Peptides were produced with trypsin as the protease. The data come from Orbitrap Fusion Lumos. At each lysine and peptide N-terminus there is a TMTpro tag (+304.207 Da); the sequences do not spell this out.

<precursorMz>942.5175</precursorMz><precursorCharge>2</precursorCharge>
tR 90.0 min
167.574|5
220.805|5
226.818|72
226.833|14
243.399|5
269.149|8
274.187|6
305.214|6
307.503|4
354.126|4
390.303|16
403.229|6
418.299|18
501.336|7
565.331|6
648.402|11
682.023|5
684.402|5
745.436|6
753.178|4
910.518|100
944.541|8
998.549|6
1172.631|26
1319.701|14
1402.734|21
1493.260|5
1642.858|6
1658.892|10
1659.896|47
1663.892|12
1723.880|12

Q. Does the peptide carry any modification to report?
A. Yes - oxidation on M2.

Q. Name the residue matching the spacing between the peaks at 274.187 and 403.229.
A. That is a gap of 129.042, so it matches glutamate (E) (residue mass 129.043).

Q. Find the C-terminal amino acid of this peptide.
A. Residue: arginine (R).

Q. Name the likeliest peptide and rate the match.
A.
1) IM(ox)FPMIISVEEVR (confidence 99%)

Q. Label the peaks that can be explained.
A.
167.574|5 none
220.805|5 none
226.818|72 none
226.833|14 none
243.399|5 none
269.149|8 none
274.187|6 y2
305.214|6 whole tag
307.503|4 none
354.126|4 none
390.303|16 a1
403.229|6 y3
418.299|18 b1
501.336|7 b2-CH4SO
565.331|6 b2
648.402|11 b3-CH4SO
682.023|5 none
684.402|5 a3
745.436|6 none
753.178|4 none
910.518|100 precursor-CH4SO++
944.541|8 y8
998.549|6 none
1172.631|26 y10
1319.701|14 y11
1402.734|21 y12-CH4SO
1493.260|5 none
1642.858|6 none
1658.892|10 none
1659.896|47 none
1663.892|12 none
1723.880|12 none

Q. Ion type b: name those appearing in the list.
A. b1 and b2.

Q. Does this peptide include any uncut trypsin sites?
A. No, none.

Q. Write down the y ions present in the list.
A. y2, y3, y8, y10 and y11.

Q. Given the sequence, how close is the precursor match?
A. Theory gives m/z 942.5183; the error is then -0.9 ppm.